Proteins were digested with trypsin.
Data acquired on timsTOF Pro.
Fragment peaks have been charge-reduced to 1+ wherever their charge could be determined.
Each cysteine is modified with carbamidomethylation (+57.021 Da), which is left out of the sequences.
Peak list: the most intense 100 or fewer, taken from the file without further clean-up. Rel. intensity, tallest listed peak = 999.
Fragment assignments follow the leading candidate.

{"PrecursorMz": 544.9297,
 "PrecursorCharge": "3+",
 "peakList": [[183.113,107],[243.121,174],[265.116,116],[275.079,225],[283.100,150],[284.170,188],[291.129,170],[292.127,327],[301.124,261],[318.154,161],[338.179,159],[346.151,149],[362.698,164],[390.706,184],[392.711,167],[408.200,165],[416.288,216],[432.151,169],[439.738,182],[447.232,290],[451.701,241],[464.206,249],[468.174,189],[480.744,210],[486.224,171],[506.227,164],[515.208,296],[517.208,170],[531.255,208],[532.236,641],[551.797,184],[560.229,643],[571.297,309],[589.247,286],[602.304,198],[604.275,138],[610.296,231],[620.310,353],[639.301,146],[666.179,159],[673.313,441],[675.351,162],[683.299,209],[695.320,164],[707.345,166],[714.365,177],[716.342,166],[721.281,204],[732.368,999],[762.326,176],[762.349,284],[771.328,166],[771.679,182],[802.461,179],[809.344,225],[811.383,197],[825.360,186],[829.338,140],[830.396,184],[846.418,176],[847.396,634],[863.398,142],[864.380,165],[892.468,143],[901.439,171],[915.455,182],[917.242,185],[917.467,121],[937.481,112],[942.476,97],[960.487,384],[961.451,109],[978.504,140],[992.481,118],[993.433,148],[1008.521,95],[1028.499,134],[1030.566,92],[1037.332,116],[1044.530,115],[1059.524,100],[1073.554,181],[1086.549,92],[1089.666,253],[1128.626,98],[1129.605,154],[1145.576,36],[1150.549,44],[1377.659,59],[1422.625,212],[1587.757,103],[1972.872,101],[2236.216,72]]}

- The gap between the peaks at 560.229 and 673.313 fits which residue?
  The gap comes to 113.084. The residue that fits is leucine or isoleucine (L/I), residue mass 113.084.

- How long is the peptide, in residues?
  13 amino acid residues.

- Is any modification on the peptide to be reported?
  No, none.

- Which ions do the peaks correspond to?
  y2 +HK = 284.170, y3 +Y = 447.232, y5 +DL = 675.351, y5 2+ = 338.179, y6 +G = 732.368, y7 +D = 847.396, y8 +L = 960.487, y8 2+ = 480.744, y9 +I = 1073.554, b2 +CN = 275.079, b4 +VW = 560.229, b5 +I = 673.313, b7 +LD = 901.439, y6-H2O = 714.365, y8-H2O = 942.476, a3 = 346.151, a4 = 532.236

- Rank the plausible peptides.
  CNVWILDGDLYHK (0.99)